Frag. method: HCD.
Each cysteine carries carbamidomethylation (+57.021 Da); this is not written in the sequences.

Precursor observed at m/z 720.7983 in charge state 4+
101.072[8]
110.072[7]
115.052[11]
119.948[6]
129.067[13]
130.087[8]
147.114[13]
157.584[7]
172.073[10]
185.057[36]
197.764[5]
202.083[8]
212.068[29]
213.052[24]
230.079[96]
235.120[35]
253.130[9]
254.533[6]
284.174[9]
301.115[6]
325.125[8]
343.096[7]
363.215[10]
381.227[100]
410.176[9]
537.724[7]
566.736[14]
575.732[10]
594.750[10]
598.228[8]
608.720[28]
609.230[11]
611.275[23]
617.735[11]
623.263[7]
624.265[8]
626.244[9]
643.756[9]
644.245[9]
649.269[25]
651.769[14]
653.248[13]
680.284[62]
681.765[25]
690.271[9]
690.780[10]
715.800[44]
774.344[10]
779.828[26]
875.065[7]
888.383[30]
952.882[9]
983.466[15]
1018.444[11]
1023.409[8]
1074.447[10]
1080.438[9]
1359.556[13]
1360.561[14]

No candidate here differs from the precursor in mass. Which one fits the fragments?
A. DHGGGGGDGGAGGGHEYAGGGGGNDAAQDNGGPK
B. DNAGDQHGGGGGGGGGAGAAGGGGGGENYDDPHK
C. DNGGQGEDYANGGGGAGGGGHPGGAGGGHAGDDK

B, DNAGDQHGGGGGGGGGAGAAGGGGGGENYDDPHK. Matched b and y ions per candidate: 1 for A, 19 for B and 2 for C.

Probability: 99%
Peak annotations: 101.07 immonium Q | 110.07 immonium H | 115.05 int GG | 129.07 int AG | 130.09 y1-NH3 | 147.11 y1 | 172.07 int GGG | 202.08 a2 | 212.07 b2-H2O | 213.05 b2-NH3 | 230.08 b2 | 235.12 int PH | 284.17 y2 | 301.12 b3 | 363.22 y3-H2O | 381.23 y3 | 537.72 y9^2+ | 594.75 y11^2+ | 611.28 y5 | 617.74 b16-NH3^2+ | 623.26 y12^2+ | 626.24 b16^2+ | 651.77 y13^2+ | 653.25 b17-NH3^2+ | 680.28 y14^2+ | 681.77 b18-NH3^2+ | 690.27 b18^2+ | 715.80 y15^2+ | 774.34 y6 | 779.83 y17^2+ | 888.38 y7 | 1074.45 y9 | 1359.56 y14 | 1360.56 y14 isotope